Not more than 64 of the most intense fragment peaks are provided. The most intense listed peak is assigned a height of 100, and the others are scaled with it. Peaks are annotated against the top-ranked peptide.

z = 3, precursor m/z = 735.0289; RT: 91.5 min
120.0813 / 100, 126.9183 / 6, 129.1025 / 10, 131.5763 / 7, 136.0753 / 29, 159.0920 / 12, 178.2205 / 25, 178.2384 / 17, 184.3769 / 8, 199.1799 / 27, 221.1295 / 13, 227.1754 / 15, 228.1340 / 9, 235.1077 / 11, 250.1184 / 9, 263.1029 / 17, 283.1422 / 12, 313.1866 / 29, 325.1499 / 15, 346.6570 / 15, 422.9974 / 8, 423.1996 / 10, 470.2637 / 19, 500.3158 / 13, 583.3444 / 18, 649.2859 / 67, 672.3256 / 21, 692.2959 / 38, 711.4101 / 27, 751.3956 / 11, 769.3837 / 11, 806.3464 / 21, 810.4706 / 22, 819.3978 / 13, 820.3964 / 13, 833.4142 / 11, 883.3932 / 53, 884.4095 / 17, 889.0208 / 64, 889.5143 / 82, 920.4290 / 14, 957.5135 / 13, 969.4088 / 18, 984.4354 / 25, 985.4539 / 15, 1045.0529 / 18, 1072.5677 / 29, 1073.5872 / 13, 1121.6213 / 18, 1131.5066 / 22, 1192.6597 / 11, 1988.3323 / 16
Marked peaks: y5 649.2859, y5 2+ 325.1499, y7 883.3932, y8 984.4354, y9 1131.5066, b2 227.1754, b4 470.2637, b5 583.3444, b6 711.4101, b7 810.4706, b9 1072.5677, y1-H2O 129.1025, y6-CH4SO 672.3256, a2 199.1799, imm. F 120.0813
Best hit: ILENIQVFDFTFSPEEM[Oxidation]K
Estimated confidence: 0.99
Modified residues: oxidation on M17
Precursor error: +4.3 ppm
Intensity explained: 41%
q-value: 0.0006

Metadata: Proteins were digested with trypsin. MS/MS on Orbitrap Fusion Lumos, fragmentation by HCD.